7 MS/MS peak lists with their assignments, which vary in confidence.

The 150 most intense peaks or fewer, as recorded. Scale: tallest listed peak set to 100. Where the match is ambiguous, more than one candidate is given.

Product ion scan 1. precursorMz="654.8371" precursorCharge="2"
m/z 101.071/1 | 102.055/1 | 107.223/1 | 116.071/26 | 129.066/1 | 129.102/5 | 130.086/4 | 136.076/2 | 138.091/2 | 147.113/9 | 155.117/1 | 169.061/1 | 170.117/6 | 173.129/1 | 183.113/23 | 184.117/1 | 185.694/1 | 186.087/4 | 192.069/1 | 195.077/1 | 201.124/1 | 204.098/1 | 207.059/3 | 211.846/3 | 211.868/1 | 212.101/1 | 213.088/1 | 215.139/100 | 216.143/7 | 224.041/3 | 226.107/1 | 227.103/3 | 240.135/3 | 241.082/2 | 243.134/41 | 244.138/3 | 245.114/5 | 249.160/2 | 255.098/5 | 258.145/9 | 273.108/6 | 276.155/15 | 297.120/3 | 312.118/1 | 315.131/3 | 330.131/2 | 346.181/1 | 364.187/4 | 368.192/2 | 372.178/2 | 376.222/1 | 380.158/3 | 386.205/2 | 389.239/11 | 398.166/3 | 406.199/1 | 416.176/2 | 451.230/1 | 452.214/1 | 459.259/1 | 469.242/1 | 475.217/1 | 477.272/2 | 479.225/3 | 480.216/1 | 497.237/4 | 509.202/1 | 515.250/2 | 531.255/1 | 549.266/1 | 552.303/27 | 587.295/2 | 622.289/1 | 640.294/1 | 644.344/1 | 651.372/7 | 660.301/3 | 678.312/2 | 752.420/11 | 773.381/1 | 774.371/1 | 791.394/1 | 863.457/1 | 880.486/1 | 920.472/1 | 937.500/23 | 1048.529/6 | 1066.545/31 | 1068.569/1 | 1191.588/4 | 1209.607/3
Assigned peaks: 147.113 = y1 | 276.155 = y2 | 389.239 = y3 | 552.303 = y4 | 651.372 = y5 | 752.420 = y6 | 880.486 = y7 | 937.500 = y8 | 1066.545 = y9 | 1209.607 = y10 | 243.134 = b2 | 372.178 = b3 | 129.102 = y1-H2O | 130.086 = y1-NH3 | 258.145 = y2-H2O | 863.457 = y7-NH3 | 920.472 = y8-NH3 | 1048.529 = y9-H2O | 1191.588 = y10-H2O | 640.294 = b6-H2O | 215.139 = a2 | 173.129 = int(TV-CO) | 183.113 = int(TV-H2O) | 186.087 = int(GQ) | 201.124 = int(TV) | 245.114 = int(E(+14.02)E-CO) | 255.098 = int(E(+14.02)E-H2O) | 273.108 = int(E(+14.02)E) | 297.120 = int(EGQ-H2O) | 312.118 = int(E(+14.02)EG-H2O) | 315.131 = int(EGQ) | 330.131 = int(E(+14.02)EG) | 364.187 = int(TVY) | 376.222 = int(VYI) | 386.205 = int(GQTV) | 406.199 = int(YIE) | 416.176 = int(EGQT) | 477.272 = int(TVYI) | 101.071 = Imm-Q | 102.055 = Imm-E | 136.076 = Imm-Y | 184.117 = int(TV-H2O) iso1 | 216.143 = a2 iso1 | 244.138 = b2 iso1
Putative IDs:
#1 VE(+14.02)EGQTVYIEK (90%)
Molecular formula: C58H93N13O21
Precursor error: -1.0 ppm
Cleavages seen: 10 of 10
Source protein: Large ribosomal subunit protein bL21 (rplU, P26908)
Residues: 14-24
Protein's organism: Bacillus subtilis

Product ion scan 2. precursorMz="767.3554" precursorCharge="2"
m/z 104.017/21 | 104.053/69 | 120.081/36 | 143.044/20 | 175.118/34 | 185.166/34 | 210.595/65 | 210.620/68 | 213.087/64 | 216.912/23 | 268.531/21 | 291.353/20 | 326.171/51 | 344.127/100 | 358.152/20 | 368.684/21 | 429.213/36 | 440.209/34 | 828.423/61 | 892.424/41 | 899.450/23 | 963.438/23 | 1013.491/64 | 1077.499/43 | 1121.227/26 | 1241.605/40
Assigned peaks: none
Putative IDs: unknown

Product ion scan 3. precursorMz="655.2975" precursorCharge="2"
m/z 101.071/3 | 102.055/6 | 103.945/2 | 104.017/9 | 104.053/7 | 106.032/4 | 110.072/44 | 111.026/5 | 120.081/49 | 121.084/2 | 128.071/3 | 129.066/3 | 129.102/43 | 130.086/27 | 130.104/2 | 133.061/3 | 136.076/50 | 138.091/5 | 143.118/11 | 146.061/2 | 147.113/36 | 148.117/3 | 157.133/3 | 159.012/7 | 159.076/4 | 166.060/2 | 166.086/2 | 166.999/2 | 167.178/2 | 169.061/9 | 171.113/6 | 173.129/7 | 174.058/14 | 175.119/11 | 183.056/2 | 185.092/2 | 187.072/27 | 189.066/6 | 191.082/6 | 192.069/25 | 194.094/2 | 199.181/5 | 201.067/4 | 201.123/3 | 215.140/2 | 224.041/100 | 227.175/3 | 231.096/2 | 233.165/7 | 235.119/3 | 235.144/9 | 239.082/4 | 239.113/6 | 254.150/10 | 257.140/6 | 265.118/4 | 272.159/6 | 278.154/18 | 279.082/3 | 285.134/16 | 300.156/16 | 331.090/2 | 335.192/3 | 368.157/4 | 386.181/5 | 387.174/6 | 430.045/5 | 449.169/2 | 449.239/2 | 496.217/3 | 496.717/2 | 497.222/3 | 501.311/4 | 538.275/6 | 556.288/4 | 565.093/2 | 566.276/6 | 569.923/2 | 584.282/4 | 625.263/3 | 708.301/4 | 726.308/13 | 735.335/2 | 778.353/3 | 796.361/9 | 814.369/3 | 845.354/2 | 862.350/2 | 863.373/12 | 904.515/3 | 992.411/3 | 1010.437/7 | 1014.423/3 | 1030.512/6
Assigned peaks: 147.113 = y1 | 278.154 = y2 | 496.217 = y3 | 625.263 = y4 | 726.308 = y5 | 863.373 = y6 | 1010.437 = y7 | 187.072 = b2 | 300.156 = b3 | 584.282 = b5 | 814.369 = b7 | 129.102 = y1-H2O | 130.086 = y1-NH3 | 708.301 = y5-H2O | 845.354 = y6-H2O | 992.411 = y7-H2O | 169.061 = b2-H2O | 566.276 = b5-H2O | 796.361 = b7-H2O | 1014.423 = b8-H2O | 102.055 = a1 | 159.076 = a2 | 272.159 = a3 | 556.288 = a5 | 368.157 = int(HTE) | 386.181 = int(FHT) | 449.169 = int(TEW(+31.99)) | 104.053 = Imm-M | 110.072 = Imm-H | 120.081 = Imm-F | 121.084 = Imm-F iso1 | 130.104 = y1-H2O iso1 | 148.117 = y1 iso1
Putative IDs:
#1 EGIFHTEW(+31.99)MK (90%)
Molecular formula: C59H84N14O18S
Precursor error: -0.3 ppm
Cleavages seen: 8 of 9
Source protein: 6-phosphogluconate dehydrogenase, NADP(+)-dependent, decarboxylating (gndA, P80859)
Residues: 460-469
Protein's organism: Bacillus subtilis

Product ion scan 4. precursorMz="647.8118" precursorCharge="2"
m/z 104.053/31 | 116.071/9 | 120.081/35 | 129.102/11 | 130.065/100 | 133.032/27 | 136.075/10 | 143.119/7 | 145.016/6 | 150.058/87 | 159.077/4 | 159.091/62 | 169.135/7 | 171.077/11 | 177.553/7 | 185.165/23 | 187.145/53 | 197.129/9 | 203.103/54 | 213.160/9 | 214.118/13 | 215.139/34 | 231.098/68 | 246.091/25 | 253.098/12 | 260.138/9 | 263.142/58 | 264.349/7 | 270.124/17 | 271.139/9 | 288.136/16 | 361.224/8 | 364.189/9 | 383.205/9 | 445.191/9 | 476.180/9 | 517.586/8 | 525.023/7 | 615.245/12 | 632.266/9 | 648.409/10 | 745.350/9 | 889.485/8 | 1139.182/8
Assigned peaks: 150.058 = y1 | 263.142 = y2 | 364.189 = y3 | 231.098 = b2 | 476.180 = b4 | 632.266 = b6 | 745.350 = b7 | 615.245 = b6-NH3 | 203.103 = a2 | 187.145 = int(TL-CO) | 197.129 = int(TL-H2O) | 214.118 = int(NV) | 215.139 = int(TL) | 246.091 = int(MN) | 260.138 = int(WT-CO) | 270.124 = int(WT-H2O) | 271.139 = int(NVG) | 288.136 = int(WT) | 104.053 = Imm-M | 159.091 = Imm-W
Putative IDs:
#1 SE(+14.02)MNVGIWTLM (90%)
Molecular formula: C57H91N13O17S2
Precursor error: -0.5 ppm
Cleavages seen: 7 of 10
Source protein: Sucrose-6-phosphate hydrolase (sacA, P07819)
Residues: 469-479
Protein's organism: Bacillus subtilis

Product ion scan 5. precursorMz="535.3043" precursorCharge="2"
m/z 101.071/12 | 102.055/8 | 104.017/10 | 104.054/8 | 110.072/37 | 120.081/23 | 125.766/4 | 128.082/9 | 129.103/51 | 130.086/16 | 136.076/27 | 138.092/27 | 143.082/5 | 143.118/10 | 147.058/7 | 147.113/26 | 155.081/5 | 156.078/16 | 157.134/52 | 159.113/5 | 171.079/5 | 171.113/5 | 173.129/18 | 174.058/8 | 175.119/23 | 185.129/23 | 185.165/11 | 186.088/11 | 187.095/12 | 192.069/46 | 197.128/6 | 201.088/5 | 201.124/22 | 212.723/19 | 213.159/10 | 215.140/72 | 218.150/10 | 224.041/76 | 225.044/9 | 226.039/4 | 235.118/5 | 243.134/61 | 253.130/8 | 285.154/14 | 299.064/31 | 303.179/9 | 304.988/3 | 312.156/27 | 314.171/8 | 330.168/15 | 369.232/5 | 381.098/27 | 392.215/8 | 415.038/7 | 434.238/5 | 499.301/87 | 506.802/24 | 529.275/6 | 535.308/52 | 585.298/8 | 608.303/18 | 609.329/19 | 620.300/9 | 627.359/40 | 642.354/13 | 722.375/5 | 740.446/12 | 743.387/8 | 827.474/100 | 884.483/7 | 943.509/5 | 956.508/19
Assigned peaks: 303.179 = y2 | 499.301 = y4 | 627.359 = y5 | 740.446 = y6 | 827.474 = y7 | 243.134 = b2 | 330.168 = b3 | 312.156 = b3-H2O | 215.140 = a2 | 535.308 = prec++ | 101.071 = Imm-Q | 102.055 = Imm-E
Putative IDs:
#1 IESIQPVNR(+14.02) (35%)

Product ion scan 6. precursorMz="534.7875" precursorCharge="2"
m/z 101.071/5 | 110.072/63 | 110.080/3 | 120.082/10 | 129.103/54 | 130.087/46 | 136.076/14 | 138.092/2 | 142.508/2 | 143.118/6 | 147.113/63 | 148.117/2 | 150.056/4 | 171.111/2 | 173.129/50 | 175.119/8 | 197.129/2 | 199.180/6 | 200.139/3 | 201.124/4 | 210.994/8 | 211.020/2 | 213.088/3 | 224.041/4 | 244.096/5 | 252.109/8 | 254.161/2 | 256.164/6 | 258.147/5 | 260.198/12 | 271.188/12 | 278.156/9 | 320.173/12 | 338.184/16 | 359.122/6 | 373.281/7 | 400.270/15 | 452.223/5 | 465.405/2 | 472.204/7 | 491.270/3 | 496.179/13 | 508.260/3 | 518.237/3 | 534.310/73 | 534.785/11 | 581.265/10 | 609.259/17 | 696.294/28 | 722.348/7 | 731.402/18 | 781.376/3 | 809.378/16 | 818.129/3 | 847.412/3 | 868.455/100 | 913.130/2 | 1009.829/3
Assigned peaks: 147.113 = y1 | 260.198 = y2 | 373.281 = y3 | 731.402 = y6 | 868.455 = y7 | 491.270 = y8++ | 201.124 = b2 | 338.184 = b3 | 452.223 = b4 | 581.265 = b5 | 696.294 = b6 | 809.378 = b7 | 129.103 = y1-H2O | 130.087 = y1-NH3 | 320.173 = b3-H2O | 173.129 = a2 | 534.785 = prec++ | 252.109 = int(HN) | 359.122 = int(NED) | 472.204 = int(NEDL) | 496.179 = int(HNED) | 110.072 = Imm-H | 148.117 = y1 iso1
Putative IDs:
#1 SLHNEDLIK (99%)
Molecular formula: C46H77N13O16
Precursor error: -0.6 ppm
Cleavages seen: 8 of 8
Source protein: DNA ligase (ligA, O31498)
Residues: 353-361
Protein's organism: Bacillus subtilis

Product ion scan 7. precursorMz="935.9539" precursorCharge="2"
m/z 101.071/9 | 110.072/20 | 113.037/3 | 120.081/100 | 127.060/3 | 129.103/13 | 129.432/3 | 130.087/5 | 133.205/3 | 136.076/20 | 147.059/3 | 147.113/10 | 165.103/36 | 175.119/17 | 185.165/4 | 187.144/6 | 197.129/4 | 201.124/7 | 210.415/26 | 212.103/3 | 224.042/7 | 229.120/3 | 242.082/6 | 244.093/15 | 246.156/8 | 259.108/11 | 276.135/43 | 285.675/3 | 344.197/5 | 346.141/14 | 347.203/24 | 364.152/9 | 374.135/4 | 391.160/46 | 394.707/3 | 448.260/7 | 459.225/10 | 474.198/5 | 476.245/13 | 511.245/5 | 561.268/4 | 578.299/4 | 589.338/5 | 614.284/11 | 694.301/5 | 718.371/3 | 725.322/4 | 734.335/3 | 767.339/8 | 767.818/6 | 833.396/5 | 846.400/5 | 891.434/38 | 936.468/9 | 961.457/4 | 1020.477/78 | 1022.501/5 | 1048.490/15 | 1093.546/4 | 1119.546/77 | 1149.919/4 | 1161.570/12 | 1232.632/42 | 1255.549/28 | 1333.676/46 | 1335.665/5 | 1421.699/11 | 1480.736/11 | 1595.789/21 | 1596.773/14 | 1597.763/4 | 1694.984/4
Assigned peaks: none
Putative IDs: not identified

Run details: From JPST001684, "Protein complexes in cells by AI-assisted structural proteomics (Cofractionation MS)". The analysed material came from Bacillus subtilis subsp. subtilis str. 168. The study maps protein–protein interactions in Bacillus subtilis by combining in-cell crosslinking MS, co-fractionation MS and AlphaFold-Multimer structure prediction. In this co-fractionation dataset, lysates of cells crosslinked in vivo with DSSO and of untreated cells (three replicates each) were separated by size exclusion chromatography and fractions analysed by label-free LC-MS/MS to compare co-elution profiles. The proteins underwent trypsin digestion. The instrument was Q Exactive.